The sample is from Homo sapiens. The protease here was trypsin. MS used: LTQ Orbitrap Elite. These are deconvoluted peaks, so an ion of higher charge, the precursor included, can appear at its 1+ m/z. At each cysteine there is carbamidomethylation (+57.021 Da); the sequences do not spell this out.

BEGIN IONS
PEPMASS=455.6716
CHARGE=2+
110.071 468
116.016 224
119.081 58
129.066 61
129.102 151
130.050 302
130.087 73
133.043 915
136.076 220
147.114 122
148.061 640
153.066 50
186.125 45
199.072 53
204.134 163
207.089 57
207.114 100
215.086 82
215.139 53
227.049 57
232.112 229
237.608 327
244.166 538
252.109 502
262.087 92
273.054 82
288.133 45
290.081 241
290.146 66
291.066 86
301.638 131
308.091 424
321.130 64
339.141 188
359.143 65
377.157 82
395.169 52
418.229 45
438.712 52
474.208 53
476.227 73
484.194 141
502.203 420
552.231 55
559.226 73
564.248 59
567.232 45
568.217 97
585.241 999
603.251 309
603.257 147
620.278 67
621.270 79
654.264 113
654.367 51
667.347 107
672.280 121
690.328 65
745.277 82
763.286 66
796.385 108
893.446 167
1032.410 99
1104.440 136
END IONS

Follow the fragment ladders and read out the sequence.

The neutral mass of the precursor (m/z 455.6716, 2+) is 909.329 Da.

b series read N-terminus first; origin at a proton (1.007):
b2 252.109: +251.102 = a gap that may be H + N (this step gives no order)
b3 339.141: +87.032 = S
b4 502.203: +163.062 = Y
b5 603.251: +101.048 = T
b6 763.286: +160.035 = C(+57.02)
From the last b ion to the whole peptide (MH+, less water): 129.04 = E

Combined: [251.102 Da]SYTCE. These steps give only the mass of each gap.

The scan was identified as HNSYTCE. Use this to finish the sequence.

HN accounts for the 251.102 gap (calc. 251.102).
Its calculated mass is 909.329 Da, and the precursor gives 909.329.

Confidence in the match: 0.98
Fragment assignments:
imm(H)	110.07
y1-H2O	130.05
imm(C(cam))	133.04
imm(Y)	136.08
y1	148.06
b2	252.11
int(TC)	262.09
y2-H2O	290.08
y2	308.09
b3-H2O	321.13
b3	339.14
a4	474.21
b4-H2O	484.19
b4	502.20
b5-H2O	585.24
b5	603.25
b6-H2O	745.28
b6	763.29